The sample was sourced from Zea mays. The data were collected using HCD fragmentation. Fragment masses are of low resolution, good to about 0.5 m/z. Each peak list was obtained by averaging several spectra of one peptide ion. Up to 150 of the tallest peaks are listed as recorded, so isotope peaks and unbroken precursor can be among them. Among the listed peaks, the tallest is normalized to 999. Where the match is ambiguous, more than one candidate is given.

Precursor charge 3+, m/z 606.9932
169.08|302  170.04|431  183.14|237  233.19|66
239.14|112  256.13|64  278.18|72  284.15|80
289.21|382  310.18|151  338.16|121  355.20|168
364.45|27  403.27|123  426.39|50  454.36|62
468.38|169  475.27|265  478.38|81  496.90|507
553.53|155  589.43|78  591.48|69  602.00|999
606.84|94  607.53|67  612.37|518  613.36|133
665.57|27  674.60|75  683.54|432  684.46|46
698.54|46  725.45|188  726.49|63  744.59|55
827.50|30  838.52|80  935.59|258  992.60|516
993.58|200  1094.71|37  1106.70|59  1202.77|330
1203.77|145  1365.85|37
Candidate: WPAVYPIGPLIHADGGR - confident, 99%
Molecular formula: C86H127N23O21 | Theoretical neutral mass: 1817.9577 Da | Bond coverage: 12 of 16
Labelled peaks: y3 = 289.21; y5 = 475.27; y6 = 612.37; y7 = 725.45; y8 = 838.52; y9 = 935.59; y9^2 = 468.38; y10 = 992.60; y10^2 = 496.90; y11^2 = 553.53; y12 = 1202.77; y12^2 = 602.00; y13 = 1365.85; y13^2 = 683.54; b2 = 284.15; b3 = 355.20; b4 = 454.36; b7 = 827.50; b10 = 1094.71; y13-H2O^2 = 674.60; a2 = 256.13; a4 = 426.39; a5 = 589.43; y6+i = 613.36; y7+i = 726.49; y10+i = 993.58; y12+i = 1203.77